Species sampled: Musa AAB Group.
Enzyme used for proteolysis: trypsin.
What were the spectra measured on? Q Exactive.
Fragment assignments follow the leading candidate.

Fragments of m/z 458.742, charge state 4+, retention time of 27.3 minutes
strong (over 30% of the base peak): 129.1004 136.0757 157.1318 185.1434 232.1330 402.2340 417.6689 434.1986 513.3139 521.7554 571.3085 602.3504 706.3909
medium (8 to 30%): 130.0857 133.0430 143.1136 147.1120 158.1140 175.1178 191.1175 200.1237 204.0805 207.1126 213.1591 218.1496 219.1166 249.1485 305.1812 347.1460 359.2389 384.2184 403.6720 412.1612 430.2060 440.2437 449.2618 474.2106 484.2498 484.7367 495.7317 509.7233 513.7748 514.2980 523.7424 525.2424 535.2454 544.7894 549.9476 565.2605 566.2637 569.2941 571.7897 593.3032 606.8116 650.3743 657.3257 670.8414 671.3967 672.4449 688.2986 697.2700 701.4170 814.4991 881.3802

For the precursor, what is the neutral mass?
1830.939 Da [(m/z − 1.00728) × 4].

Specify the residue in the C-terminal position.
It is lysine (K).

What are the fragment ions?
147.1120 = y1, 218.1496 = y2, 305.1812 = y3, 402.2340 = y4, 602.3504 = y6, 701.4170 = y7, 814.4991 = y8, 549.9476 = y15 3+, 881.3802 = b8, 509.7233 = b9 2+, 566.2637 = b10 2+, 129.1004 = y1-H2O, 130.0857 = y1-NH3, 384.2184 = y4-H2O, 657.3257 = b12-H2O 2+, 157.1318 = a2, 133.0430 = immonium C(cam)

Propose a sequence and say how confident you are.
{"ALC(+57.02)ADHNVHLVTVPSAK": "99%"}

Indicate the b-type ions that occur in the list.
b8, b9 and b10.

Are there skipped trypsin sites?
Zero.